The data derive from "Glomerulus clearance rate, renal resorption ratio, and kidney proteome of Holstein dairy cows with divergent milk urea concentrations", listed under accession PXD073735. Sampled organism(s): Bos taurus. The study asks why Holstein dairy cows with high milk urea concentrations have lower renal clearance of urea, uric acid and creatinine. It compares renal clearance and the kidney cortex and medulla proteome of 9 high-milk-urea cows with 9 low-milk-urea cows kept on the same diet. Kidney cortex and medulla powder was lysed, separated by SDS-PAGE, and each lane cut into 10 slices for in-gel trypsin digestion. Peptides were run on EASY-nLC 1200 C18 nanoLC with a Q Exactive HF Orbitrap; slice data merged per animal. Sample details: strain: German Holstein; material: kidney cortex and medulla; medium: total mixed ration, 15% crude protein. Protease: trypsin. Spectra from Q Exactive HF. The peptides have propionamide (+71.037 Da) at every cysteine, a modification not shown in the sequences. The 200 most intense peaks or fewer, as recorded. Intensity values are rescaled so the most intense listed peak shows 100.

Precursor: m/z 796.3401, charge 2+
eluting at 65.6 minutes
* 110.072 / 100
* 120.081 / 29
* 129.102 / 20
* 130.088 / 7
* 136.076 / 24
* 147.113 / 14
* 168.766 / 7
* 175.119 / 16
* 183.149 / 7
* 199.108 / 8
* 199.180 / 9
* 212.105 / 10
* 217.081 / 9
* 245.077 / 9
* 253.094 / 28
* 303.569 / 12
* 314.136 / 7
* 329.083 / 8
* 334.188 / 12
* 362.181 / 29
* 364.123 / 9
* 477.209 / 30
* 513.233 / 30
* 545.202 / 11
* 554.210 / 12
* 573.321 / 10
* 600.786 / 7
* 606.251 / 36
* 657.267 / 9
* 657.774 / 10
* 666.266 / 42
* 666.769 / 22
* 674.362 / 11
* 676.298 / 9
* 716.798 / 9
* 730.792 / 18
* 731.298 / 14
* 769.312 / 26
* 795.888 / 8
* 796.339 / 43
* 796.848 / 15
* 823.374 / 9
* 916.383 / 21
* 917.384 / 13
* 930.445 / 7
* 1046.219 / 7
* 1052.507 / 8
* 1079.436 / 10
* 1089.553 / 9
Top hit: [Gln->pyro-Glu]-QLHDEYFYHDEL
Probability: 0.99
Modified residues: cyclisation to pyroglutamate on the N-terminus; Chemical formula: C74H94N16O24; Theoretical neutral mass: 1590.6627 Da; Share of listed intensity explained: 72%; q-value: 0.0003; Protein: Reticulocalbin-2 (RCN2, Q0VCQ9)
Fragment assignments:
mz,ion
513.233,y(4)
676.298,y(5)
823.374,y(6)
362.181,b(3)
477.209,b(4)
606.251,b(5)
769.312,b(6)
916.383,b(7)
1079.436,b(8)
666.266,b(10)^2+
730.792,b(11)^2+
657.267,b(10)-H2O^2+
334.188,a(3)
796.339,p^2+
217.081,internal-DE-CO
245.077,internal-DE
253.094,internal-HD
545.202,internal-HDEY
110.072,immonium H
120.081,immonium F
136.076,immonium Y
657.774,b(10)-H2O^2+ iso1
666.769,b(10)^2+ iso1
731.298,b(11)^2+ iso1
917.384,b(7) iso1